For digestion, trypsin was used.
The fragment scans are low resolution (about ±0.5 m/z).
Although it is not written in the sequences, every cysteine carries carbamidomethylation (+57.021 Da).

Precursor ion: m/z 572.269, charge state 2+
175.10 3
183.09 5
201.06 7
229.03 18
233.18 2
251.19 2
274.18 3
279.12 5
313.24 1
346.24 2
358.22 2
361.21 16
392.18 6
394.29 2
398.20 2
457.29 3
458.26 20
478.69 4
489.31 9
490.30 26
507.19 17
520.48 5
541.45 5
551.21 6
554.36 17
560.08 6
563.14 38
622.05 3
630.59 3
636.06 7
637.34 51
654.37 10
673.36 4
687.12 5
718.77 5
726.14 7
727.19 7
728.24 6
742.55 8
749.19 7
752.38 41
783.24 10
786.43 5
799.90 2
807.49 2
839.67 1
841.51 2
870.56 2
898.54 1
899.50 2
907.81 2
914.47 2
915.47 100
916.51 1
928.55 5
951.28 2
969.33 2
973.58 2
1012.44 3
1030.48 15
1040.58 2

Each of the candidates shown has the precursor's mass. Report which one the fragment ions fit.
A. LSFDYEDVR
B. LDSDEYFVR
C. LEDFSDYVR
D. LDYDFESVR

D

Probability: 99%
Fragment annotation: y1 175.10; a2 201.06; b2 229.03; y2 274.18; y3 361.21; b3 392.18; y7++ 458.26; b4-H2O 489.31; y4 490.30; b4 507.19; precursor-H2O++ 563.14; y5 637.34; b5 654.37; y6 752.38; b6 783.24; y7 915.47; y7 13C 916.51; y8-H2O 1012.44; y8 1030.48